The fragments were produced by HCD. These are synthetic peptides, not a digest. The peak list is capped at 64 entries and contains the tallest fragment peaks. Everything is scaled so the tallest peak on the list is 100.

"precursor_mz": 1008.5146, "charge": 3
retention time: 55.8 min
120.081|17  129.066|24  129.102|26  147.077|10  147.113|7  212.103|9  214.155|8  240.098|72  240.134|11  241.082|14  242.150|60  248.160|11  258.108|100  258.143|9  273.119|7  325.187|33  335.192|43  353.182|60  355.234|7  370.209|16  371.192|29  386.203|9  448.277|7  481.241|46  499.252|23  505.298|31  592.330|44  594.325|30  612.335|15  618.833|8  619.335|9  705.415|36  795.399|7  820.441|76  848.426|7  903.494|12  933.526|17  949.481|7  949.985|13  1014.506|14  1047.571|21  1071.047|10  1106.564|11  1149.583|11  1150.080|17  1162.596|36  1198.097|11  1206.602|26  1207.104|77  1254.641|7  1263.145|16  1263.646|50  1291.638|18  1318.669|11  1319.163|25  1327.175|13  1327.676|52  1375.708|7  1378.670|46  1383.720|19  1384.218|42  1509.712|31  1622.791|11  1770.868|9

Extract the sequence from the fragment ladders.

Given a precursor m/z of 1008.5146 and a charge of 3+, the neutral mass equals 3022.522 Da.

y ladder from the C-terminus, baseline water + proton = 19.018:
y1 147.113: +128.095 = K
y2 248.160: +101.047 = T
y3 335.192: +87.032 = S
y4 448.277: +113.085 = L/I
y5 505.298: +57.021 = G
y6 592.330: +87.032 = S
y7 705.415: +113.085 = L/I
y8 820.441: +115.026 = D
y9 933.526: +113.085 = L/I
y10 1047.571: +114.045 = N
y11 1162.596: +115.025 = D
y12 1291.638: +129.042 = E
y13 1378.670: +87.032 = S
y14 1509.712: +131.042 = M
y15 1622.791: +113.079 = L/I
Whole peptide (MH+) minus the last y ion: 1400.74 = an unread stretch

b series, N-terminal residue first, counted from a proton (1.007):
b2 258.108: +257.101 = a mass that would fit A + W, or C(+57.02) + P, or E + Q
b3 371.192: +113.084 = L/I
b4 499.252: +128.060 = Q
b5 612.335: +113.083 = L/I

Joining the ladders at b 612.335 and y 1622.791: 789.41 = an unread stretch

The steps fix [257.101]LQL[789.41]LMSEDNLDLSGLSTK, where a mass stands for residues that they leave open. Each L may be isoleucine.

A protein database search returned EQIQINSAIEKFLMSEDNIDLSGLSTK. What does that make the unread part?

EQ weighs 257.101, for the gap of 257.101.
NSAIEKF weighs 789.402, for the gap of 789.41.
Peptide mass: 3022.517 Da (calculated).

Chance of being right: 0.99
Peak labels: 120.081 is imm(F), 129.102 is y1-H2O, 147.113 is y1, 214.155 is internal QI-CO, 240.098 is b2-H2O, 240.134 is internal EK-H2O, 241.082 is b2-NH3, 242.150 is internal QI, 248.160 is y2, 258.108 is b2, 258.143 is internal EK, 273.119 is internal NSA, 335.192 is y3, 353.182 is b3-H2O, 355.234 is internal IQI, 370.209 is internal QIQ, 371.192 is b3, 386.203 is internal INSA, 448.277 is y4, 481.241 is b4-H2O, 499.252 is b4, 505.298 is y5, 592.330 is y6, 594.325 is b5-H2O, 612.335 is b5, 618.833 is b11-H2O++, 619.335 is b11-H2O++ iso1, 705.415 is y7, 795.399 is b7-H2O, 820.441 is y8, 933.526 is y9, 949.481 is y17++, 949.985 is y17++ iso1, 1047.571 is y10, 1149.583 is y21++, 1150.080 is y21++ iso1, 1162.596 is y11, 1198.097 is y22-NH3++, 1206.602 is y22++, 1254.641 is y23-NH3++, 1263.145 is y23++, 1291.638 is y12, 1318.669 is y24-NH3++, 1319.163 is y24-NH3++ iso1, 1327.175 is y24++, 1378.670 is y13, 1383.720 is y25++, 1384.218 is y25++ iso1, 1509.712 is y14, 1622.791 is y15